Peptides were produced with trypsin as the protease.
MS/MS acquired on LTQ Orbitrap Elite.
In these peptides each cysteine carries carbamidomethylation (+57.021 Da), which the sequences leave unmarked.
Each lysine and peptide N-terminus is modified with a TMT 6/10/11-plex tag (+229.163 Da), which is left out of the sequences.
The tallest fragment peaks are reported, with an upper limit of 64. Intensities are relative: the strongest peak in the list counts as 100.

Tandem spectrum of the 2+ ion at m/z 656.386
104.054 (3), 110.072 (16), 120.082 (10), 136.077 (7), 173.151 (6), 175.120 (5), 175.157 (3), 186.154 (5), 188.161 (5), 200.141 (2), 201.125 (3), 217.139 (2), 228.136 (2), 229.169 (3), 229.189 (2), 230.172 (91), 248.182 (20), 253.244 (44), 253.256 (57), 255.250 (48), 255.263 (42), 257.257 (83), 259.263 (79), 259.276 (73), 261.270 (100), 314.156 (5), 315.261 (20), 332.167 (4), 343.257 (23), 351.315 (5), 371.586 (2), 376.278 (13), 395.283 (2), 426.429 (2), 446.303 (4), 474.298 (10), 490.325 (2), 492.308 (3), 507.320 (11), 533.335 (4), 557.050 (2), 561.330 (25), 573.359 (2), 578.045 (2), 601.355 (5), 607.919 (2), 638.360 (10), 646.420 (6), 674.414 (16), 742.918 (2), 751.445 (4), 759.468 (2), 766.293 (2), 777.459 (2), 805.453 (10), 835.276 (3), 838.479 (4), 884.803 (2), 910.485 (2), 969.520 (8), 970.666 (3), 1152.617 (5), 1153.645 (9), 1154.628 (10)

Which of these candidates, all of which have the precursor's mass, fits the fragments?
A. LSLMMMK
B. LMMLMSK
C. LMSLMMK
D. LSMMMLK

C

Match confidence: near certain, 99%
Fragment annotation: 376.278 y1, 507.320 y2, 638.360 y3, 751.445 y4, 838.479 y5, 969.520 y6, 343.257 b1, 474.298 b2, 561.330 b3, 674.414 b4, 805.453 b5, 315.261 a1, 446.303 a2, 533.335 a3, 646.420 a4, 777.459 a5, 104.054 imm(M), 230.172 tag ion